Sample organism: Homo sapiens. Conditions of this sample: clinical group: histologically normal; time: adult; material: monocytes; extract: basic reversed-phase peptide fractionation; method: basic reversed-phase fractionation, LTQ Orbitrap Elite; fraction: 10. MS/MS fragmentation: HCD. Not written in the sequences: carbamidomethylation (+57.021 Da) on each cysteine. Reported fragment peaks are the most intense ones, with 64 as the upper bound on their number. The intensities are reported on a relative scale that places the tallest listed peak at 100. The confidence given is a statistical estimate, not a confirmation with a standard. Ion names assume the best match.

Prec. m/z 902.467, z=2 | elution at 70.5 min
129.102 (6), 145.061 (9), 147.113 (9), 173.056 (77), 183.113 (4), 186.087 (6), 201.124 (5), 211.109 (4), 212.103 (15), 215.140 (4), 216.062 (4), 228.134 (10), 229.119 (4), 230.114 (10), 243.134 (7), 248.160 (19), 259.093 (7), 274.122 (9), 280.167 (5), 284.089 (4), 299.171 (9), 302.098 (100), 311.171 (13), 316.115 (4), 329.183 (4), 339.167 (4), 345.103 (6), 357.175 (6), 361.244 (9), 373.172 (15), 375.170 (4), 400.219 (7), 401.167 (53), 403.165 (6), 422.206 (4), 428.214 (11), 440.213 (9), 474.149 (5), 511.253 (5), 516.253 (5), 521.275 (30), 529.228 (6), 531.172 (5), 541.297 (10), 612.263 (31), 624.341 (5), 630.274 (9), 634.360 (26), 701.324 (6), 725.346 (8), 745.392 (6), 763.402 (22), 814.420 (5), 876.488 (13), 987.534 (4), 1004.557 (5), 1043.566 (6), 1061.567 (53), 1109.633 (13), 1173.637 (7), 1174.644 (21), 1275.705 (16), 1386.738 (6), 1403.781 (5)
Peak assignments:
302.098,b2+
173.056,b1+
1061.567,y9+
401.167,b3+
612.263,b5-H2O+
521.275,y4+
634.360,y5+
763.402,y6+
1174.644,y10+
248.160,y2+
1275.705,y11+
212.103,internal-QT-H2O
373.172,a3+
311.171,internal-VQT-H2O
876.488,y7+
428.214,internal-GQIE
230.114,internal-QT
228.134,internal-VQ
145.061,a1+
299.171,internal-IGQ
147.113,y1+
361.244,y3+
630.274,b5+
274.122,internal-LC
725.346,b6-H2O+
400.219,internal-QTIG
243.134,internal-IE
357.175,internal-EVQ
403.165,internal-ELC
1386.738,y12-NH3+
186.087,internal-GQ
529.228,b4+
1043.566,y9-H2O+
745.392,y6-H2O+
129.102,y1-H2O+
201.124,internal-EV-CO
516.253,internal-IELC
329.183,internal-VQT
211.109,internal-EV-H2O
284.089,b2-H2O+
229.119,internal-EV
215.140,internal-TI
375.170,internal-CLT
339.167,internal-EVQ-H2O
Suggested sequence: (carb)-EEVQTIGQIELCLTK [0.90]
PTMs: carbamylation on the N-terminus
Formula: C76H130N20O28S
Matched intensity: 86%
Cleavages seen: 13 of 14
Taxon: Homo sapiens
Residues the ladder does not order: G7-Q8